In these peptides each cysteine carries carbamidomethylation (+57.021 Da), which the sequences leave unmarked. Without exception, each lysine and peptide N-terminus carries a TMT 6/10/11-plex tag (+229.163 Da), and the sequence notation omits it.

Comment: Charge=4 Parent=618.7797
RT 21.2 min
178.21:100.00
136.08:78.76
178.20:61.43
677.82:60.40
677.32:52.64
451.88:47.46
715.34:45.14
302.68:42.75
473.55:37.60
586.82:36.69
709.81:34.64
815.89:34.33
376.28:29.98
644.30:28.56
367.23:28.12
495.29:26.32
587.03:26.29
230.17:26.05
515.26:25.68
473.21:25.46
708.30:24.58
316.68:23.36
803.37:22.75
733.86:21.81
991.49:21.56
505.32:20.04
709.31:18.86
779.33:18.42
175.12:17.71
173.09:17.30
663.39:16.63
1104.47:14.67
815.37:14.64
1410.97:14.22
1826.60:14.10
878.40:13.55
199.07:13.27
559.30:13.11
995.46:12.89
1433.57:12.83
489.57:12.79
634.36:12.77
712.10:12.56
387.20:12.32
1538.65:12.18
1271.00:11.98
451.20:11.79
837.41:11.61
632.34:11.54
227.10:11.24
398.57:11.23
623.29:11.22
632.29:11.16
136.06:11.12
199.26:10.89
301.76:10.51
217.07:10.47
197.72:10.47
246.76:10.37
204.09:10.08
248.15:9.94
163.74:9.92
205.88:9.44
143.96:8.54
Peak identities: immonium Y = 136.08; y1 = 175.12; intact tag = 230.17; b2^2 = 248.15; b3^2 = 316.68; b1 = 367.23; y3-CH4SO = 387.20; y3 = 451.20; b9^3 = 473.21; b9^3 13C = 473.55; b2 = 495.29; y4-CH4SO = 515.26; b3 = 632.34; y5-CH4SO = 644.30; y5 = 708.30; b9^2 = 709.31; y6-CH4SO = 715.34; y6 = 779.33; y7-CH4SO = 878.40; y8-CH4SO = 991.49; y12-H2O = 1538.65
Best candidate: HQHM[Oxidation]HDRDDLYAEQM[Oxidation]ER (confidence 99%)
PTMs: oxidation on M4 and oxidation on M15
Calculated monoisotopic mass: 2471.0909 Da

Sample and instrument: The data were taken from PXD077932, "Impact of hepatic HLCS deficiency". Source species: Mus musculus. Recorded for this sample: run type: fraction series; material: liver; genotype: Hlcs floxed; time: 24 h fasted; tmt mix: eGFP-injected control and iCre-injected Hlcs liver knockout; fraction: 18. Cleavage enzyme: trypsin. Setup: Orbitrap Fusion Lumos, HCD.